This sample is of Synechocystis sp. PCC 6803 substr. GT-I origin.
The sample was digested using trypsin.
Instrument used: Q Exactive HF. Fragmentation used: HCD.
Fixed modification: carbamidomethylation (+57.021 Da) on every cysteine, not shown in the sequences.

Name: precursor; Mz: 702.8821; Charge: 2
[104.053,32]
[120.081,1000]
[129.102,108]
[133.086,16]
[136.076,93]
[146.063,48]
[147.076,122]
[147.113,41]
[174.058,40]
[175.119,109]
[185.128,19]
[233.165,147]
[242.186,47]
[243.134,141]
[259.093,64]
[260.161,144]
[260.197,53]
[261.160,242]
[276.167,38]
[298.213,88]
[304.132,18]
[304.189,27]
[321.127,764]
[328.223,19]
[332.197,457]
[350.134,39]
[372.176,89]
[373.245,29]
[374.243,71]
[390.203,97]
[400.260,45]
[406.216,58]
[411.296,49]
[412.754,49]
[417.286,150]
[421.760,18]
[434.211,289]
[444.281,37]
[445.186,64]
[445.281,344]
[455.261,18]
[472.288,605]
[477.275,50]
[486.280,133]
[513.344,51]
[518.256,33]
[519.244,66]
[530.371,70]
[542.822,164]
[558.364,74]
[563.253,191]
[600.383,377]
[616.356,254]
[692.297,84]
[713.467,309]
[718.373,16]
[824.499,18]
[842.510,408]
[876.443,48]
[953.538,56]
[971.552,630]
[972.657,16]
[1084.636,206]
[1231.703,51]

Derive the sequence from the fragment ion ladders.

Precursor record: m/z 702.8821 | charge 2+ | neutral mass 1403.750 Da.

Reading from the C-terminal end, the y series starts at water plus a proton (19.018):
y1 175.119: +156.101 = R
y2 276.167: +101.048 = T
y4 472.288: +196.121 = tentatively P + V, order unknown
y5 600.383: +128.095 = K
y6 713.467: +113.084 = L/I
y7 842.510: +129.043 = E
y8 971.552: +129.042 = E
y9 1084.636: +113.084 = L/I
y10 1231.703: +147.067 = F
From the last y ion up to MH+: 173.05 = M with the terminal +42.01

b ions in order from the N-terminus, measured from a proton (1.007):
b1 174.058: +173.051 = M with the terminal +42.01
b2 321.127: +147.069 = F
b3 434.211: +113.084 = L/I
b4 563.253: +129.042 = E
b5 692.297: +129.044 = E

These singly charged ions give only part of the sequence: [Acetyl]-MFLEELK[196.121 Da]TR. L stands for leucine or isoleucine, which have the same mass.

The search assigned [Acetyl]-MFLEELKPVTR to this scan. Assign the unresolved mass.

The gap of 196.121 is PV, calculated 196.121.
Whole peptide: calculated 1403.748 Da, measured 1403.750.

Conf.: 99%
Fragment matches: 175.119 [y1]; 276.167 [y2]; 472.288 [y4]; 600.383 [y5]; 713.467 [y6]; 842.510 [y7]; 421.760 [y7++]; 971.552 [y8]; 486.280 [y8++]; 1084.636 [y9]; 542.822 [y9++]; 1231.703 [y10]; 616.356 [y10++]; 174.058 [b1]; 321.127 [b2]; 434.211 [b3]; 563.253 [b4]; 692.297 [b5]; 455.261 [y4-NH3]; 824.499 [y7-H2O]; 412.754 [y7-H2O++]; 953.538 [y8-H2O]; 477.275 [y8-H2O++]; 146.063 [a1]; 406.216 [a3]; 233.165 [int(FL-CO)]; 242.186 [int(LK)]; 243.134 [int(LE)]; 259.093 [int(EE)]; 261.160 [int(FL)]; 372.176 [int(LEE)]; 390.203 [int(FLE)]; 519.244 [int(FLEE)]; 104.053 [immonium M]; 120.081 [immonium F]